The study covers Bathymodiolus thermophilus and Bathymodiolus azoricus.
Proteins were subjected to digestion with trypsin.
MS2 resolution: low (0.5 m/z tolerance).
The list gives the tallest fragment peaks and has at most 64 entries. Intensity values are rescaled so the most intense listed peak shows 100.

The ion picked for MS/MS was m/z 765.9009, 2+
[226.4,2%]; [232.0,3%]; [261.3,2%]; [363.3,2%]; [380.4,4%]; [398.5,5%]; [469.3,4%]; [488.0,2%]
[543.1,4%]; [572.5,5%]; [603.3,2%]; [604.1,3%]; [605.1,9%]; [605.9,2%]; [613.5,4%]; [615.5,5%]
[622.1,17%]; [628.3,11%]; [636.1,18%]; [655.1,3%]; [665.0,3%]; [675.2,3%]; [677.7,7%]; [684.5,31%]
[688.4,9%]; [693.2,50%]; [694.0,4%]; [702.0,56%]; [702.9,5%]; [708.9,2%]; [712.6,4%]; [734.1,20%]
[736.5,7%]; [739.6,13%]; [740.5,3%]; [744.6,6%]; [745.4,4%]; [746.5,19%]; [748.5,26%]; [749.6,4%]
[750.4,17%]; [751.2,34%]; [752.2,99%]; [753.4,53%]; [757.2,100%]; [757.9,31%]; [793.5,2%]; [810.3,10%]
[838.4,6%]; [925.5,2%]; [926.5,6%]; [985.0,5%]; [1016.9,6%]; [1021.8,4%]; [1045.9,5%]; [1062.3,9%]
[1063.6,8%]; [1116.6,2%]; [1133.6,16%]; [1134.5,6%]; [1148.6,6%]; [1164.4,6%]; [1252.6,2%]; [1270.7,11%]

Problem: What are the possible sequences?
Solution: RPISGNNVSHAHNK (0.98)

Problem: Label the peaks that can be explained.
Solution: 261.3 = y2; 380.4 = y3-H2O; 469.3 = y4; 636.1 = b12^2; 693.2 = y6; 694.0 = y6 M+1; 739.6 = b7; 740.5 = b7 M+1; 757.2 = parent-H2O^2; 757.9 = parent-NH3^2; 838.4 = b8; 925.5 = b9; 1062.3 = b10; 1116.6 = b11-NH3; 1133.6 = b11; 1134.5 = b11 M+1; 1252.6 = b12-H2O; 1270.7 = b12

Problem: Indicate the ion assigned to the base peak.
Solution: The ion observed at m/z 757.2 is parent-H2O^2. It represents the whole peptide after loss of water.

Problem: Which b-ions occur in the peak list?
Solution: b7, b8, b9, b10, b11 and b12.

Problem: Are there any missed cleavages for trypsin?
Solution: Missed cleavages: none.

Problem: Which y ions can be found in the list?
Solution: y2, y4 and y6.